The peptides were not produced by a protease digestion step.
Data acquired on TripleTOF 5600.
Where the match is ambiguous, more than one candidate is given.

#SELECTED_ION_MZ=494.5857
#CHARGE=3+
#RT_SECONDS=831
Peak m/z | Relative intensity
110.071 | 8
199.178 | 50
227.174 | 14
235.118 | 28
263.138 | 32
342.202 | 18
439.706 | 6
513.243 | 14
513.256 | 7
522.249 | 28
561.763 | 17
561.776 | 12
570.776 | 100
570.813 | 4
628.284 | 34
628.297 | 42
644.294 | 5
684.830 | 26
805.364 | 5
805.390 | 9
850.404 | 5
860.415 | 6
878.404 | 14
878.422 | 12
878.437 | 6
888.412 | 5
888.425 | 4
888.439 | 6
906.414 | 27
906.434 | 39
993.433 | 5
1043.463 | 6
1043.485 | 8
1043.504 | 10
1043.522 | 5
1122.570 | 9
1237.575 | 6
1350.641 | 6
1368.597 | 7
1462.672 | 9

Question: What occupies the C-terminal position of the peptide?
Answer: Phenylalanine, F.

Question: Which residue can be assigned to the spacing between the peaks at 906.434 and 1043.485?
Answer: The difference is 137.051, which corresponds to histidine (H), residue mass 137.059.

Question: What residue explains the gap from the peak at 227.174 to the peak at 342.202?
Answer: The gap equals 115.028 and corresponds to aspartate (D), which has a residue mass of 115.027.

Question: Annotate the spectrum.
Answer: {"263.14": "y2", "906.43": "y7", "1043.49": "y8", "522.25": "y8^2+", "570.78": "y9^2+", "628.28": "y10^2+", "684.83": "y11^2+", "227.17": "b2", "342.20": "b3", "888.43": "y7-H2O", "513.24": "y8-H2O^2+", "561.78": "y9-H2O^2+", "1237.58": "y10-H2O", "1350.64": "y11-H2O", "199.18": "a2", "235.12": "internal PH", "110.07": "immonium H"}

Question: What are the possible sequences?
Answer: LIDPHTQREEPF [high]

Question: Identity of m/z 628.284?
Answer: The peak at m/z 628.284 comes from y10^2+, that is, the last 10 residues (DPHTQREEPF), charge 2+.